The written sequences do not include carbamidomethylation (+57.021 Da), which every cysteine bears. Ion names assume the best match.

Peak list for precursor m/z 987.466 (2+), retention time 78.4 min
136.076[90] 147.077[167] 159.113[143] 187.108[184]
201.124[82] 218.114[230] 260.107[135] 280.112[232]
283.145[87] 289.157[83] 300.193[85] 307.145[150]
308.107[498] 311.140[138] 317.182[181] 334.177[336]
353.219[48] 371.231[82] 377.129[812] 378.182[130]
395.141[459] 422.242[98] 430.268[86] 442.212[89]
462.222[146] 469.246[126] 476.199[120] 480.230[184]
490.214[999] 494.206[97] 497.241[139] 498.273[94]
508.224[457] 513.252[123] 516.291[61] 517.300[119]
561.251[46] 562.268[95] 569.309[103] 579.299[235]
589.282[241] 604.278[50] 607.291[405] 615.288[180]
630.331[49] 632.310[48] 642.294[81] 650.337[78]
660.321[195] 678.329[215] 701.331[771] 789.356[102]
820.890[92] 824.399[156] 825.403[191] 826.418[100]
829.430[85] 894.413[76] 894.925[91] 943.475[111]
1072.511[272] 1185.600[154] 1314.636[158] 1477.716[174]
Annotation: 307.145 is y2, 378.182 is y3, 604.278 is y5, 701.331 is y6, 829.430 is y7, 943.475 is y8, 1072.511 is y9, 1185.600 is y10, 1314.636 is y11, 1477.716 is y12, 820.890 is y13++, 894.413 is y14++, 187.108 is b2, 334.177 is b3, 497.241 is b4, 789.356 is b6, 642.294 is b5-H2O, 825.403 is b14-H2O++, 159.113 is a2, 469.246 is a4, 136.076 is immonium Y
Suggested sequence: SVFYYEIENKPPEACK (strong)
Mods: only the fixed ones | Molecular formula: C90H132N20O28S | Calculated mass: 1972.9241 Da | Explained intensity: 31% | Cleavages seen: 12 of 15 | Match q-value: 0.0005 | Termini: one end was not made by the enzyme | Residues the ladder does not order: S1-V2, P12-E13, C15-K16

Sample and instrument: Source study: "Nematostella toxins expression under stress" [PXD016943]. The origin of the sample is Nematostella vectensis. Cleavage enzyme: trypsin. MS instrument: Q Exactive | fragmentation: HCD.